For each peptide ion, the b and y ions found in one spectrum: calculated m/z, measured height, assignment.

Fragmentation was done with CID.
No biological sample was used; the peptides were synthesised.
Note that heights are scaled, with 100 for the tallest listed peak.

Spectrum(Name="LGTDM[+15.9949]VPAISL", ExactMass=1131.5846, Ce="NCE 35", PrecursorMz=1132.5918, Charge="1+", x=[500.308, 599.376, 633.291, 746.412, 801.381, 914.465, 962.486, 1001.497, 1019.508], RelativeIntensity=[20, 3, 27, 4, 9, 100, 1, 33, 8], label=["y5", "y6", "b6", "y7", "b8", "b9", "y9", "b10", "y10"])

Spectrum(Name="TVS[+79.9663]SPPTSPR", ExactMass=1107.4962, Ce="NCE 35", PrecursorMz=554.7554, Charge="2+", x=[175.119, 201.123, 272.172, 327.682, 359.204, 368.122, 454.697, 455.154, 460.251, 504.232, 649.259, 654.357, 741.389, 750.307, 837.339, 908.387, 934.392], RelativeIntensity=[4, 24, 16, 11, 16, 9, 6, 16, 9, 21, 2, 100, 18, 5, 3, 75, 2], label=["y1", "b2", "y2", "y6++", "y3", "b3", "y8++", "b4", "y4", "y9++", "b6", "y6", "y7", "b7", "b8", "y8", "b9"])

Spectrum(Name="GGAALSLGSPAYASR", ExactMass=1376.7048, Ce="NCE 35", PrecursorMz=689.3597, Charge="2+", x=[257.124, 262.151, 333.188, 370.208, 457.241, 496.251, 561.301, 570.325, 596.820, 627.346, 664.341, 714.378, 751.373, 808.395, 882.468, 921.479, 1008.511, 1045.531, 1116.568, 1121.595, 1203.600], RelativeIntensity=[3, 3, 5, 9, 6, 8, 3, 29, 1, 14, 34, 15, 36, 100, 2, 17, 33, 6, 4, 3, 2], label=["b4", "y2", "y3", "b5", "b6", "y4", "y11++", "b7", "y12++", "b8", "y6", "b9", "y7", "y8", "b11", "y9", "y10", "b12", "b13", "y11", "b14"])

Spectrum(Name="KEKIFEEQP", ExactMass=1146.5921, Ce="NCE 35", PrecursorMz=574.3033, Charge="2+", x=[244.129, 250.166, 258.145, 323.700, 373.172, 386.240, 388.221, 445.735, 452.742, 499.324, 510.256, 516.772, 646.392, 649.283, 775.435, 904.477, 1019.504, 1032.536], RelativeIntensity=[18, 2, 12, 1, 2, 12, 2, 12, 7, 61, 35, 100, 9, 8, 19, 17, 11, 64], label=["y2", "b4++", "b2", "b5++", "y3", "b3", "b6++", "y7++", "b7++", "b4", "y8++", "b8++", "b5", "y5", "b6", "b7", "y8", "b8"])

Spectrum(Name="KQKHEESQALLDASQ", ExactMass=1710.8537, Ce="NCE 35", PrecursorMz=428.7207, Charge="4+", x=[147.076, 234.108, 332.502, 356.181, 385.256, 393.875, 420.173, 469.912, 493.591, 498.249, 522.602, 528.594, 533.257, 590.309, 646.341, 704.365, 739.884], RelativeIntensity=[3, 2, 2, 12, 11, 31, 18, 4, 8, 6, 18, 2, 100, 25, 4, 4, 7], label=["y1", "y2", "b8+++", "b9+++", "b3", "b10+++", "y4", "b12+++", "b13+++", "b8++", "b14+++", "y14+++", "y5", "b10++", "y6", "b12++", "b13++"])

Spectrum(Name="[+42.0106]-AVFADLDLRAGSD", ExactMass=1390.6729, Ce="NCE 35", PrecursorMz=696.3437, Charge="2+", x=[213.123, 221.077, 278.098, 349.135, 360.192, 367.177, 431.229, 481.233, 505.237, 516.751, 522.280, 546.256, 557.798, 586.309, 590.286, 618.321, 629.825, 639.820, 659.340, 733.348, 774.367, 846.432, 887.451, 961.458, 1032.496, 1043.552, 1114.589, 1171.611, 1179.564], RelativeIntensity=[2, 6, 5, 37, 10, 1, 11, 1, 60, 1, 9, 15, 12, 22, 16, 17, 30, 10, 21, 22, 16, 8, 27, 13, 7, 100, 21, 20, 1], label=["b2", "y2", "y3", "y4", "b3", "y7++", "b4", "y9++", "y5", "y10++", "b9++", "b5", "b10++", "b11++", "y11++", "y6", "b12++", "y12++", "b6", "y7", "b7", "y8", "b8", "y9", "y10", "b9", "b10", "b11", "y11"])

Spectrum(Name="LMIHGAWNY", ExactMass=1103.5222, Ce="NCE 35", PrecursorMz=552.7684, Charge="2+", x=[182.081, 245.132, 296.124, 358.216, 405.210, 430.706, 462.231, 482.203, 495.275, 496.226, 610.262, 623.333, 747.321, 809.413, 860.405, 923.456, 991.445], RelativeIntensity=[27, 11, 33, 2, 9, 3, 60, 25, 17, 6, 8, 46, 10, 76, 32, 100, 3], label=["y1", "b2", "y2", "b3", "b7++", "y7++", "b8++", "y3", "b4", "y8++", "y5", "b6", "y6", "b7", "y7", "b8", "y8"])

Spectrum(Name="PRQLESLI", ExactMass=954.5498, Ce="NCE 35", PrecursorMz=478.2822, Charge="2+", x=[245.186, 254.161, 312.677, 332.218, 356.193, 382.220, 412.735, 429.756, 461.261, 495.304, 624.346, 702.403, 711.378, 824.462], RelativeIntensity=[18, 3, 11, 5, 14, 3, 100, 1, 12, 8, 21, 1, 16, 30], label=["y2", "b2", "b5++", "y3", "b6++", "b3", "b7++", "y7++", "y4", "b4", "b5", "y6", "b6", "b7"])

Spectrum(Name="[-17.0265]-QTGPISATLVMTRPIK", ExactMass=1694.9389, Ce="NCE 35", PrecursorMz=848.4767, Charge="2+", x=[260.197, 357.250, 367.161, 479.299, 480.245, 513.351, 529.823, 565.342, 567.277, 608.858, 614.398, 638.314, 665.400, 670.356, 713.926, 718.882, 739.362, 742.437, 745.439, 775.424, 852.446, 951.515, 957.591, 1058.639, 1082.555, 1129.676, 1183.603, 1216.708, 1329.792, 1339.704, 1549.841], RelativeIntensity=[1, 11, 11, 2, 35, 14, 2, 4, 20, 18, 28, 4, 2, 3, 11, 3, 17, 13, 100, 5, 2, 9, 39, 71, 1, 46, 1, 64, 2, 25, 11], label=["y2", "y3", "b4", "y8++", "b5", "y4", "y9++", "y10++", "b6", "y11++", "y5", "b7", "y12++", "b13++", "y13++", "b14++", "b8", "y14++", "y6", "b15++", "b9", "b10", "y8", "y9", "b11", "y10", "b12", "y11", "y12", "b13", "b15"])

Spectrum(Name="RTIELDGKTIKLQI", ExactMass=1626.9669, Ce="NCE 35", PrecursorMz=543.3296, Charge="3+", x=[186.124, 258.156, 260.160, 358.239, 371.240, 373.245, 393.211, 422.287, 450.797, 457.259, 500.283, 501.340, 507.783, 508.311, 564.325, 564.853, 613.367, 614.424, 628.372, 629.374, 684.914, 685.916, 715.471, 728.394, 736.440, 748.943, 785.415, 843.566, 900.588, 913.510, 1127.642], RelativeIntensity=[7, 7, 4, 3, 10, 4, 2, 4, 63, 7, 88, 23, 11, 10, 10, 22, 16, 21, 14, 6, 15, 22, 38, 100, 4, 52, 21, 2, 3, 8, 1], label=["b3++", "b2", "y2", "y6++", "b3", "y3", "b7++", "y7++", "y8++", "b8++", "b4", "y4", "b9++", "y9++", "b10++", "y10++", "b5", "y5", "b11++", "y11++", "b12++", "y12++", "y6", "b6", "y13++", "b13++", "b7", "y7", "y8", "b8", "b10"])

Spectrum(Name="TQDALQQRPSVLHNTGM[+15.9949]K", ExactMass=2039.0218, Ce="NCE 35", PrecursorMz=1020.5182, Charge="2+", x=[351.170, 416.178, 452.217, 566.260, 612.820, 703.319, 737.892, 756.391, 785.379, 794.913, 812.933, 816.403, 845.437, 848.452, 873.948, 905.965, 915.472, 941.480, 947.465, 1002.504, 1038.533, 1099.556, 1125.565, 1224.633, 1255.658, 1337.717, 1383.716, 1474.776, 1511.775, 1588.819, 1689.867, 1746.888], RelativeIntensity=[2, 3, 8, 8, 3, 11, 4, 5, 4, 9, 3, 63, 6, 77, 22, 24, 31, 33, 34, 100, 2, 15, 3, 22, 8, 35, 6, 24, 3, 10, 5, 1], label=["y3", "b4", "y4", "y5", "b11++", "y6", "b13++", "y13++", "b7", "b14++", "y14++", "y7", "b15++", "y15++", "b16++", "y16++", "y8", "b8", "b17++", "y9", "b9", "y10", "b10", "b11", "y11", "b12", "y12", "b13", "y13", "b14", "b15", "b16"])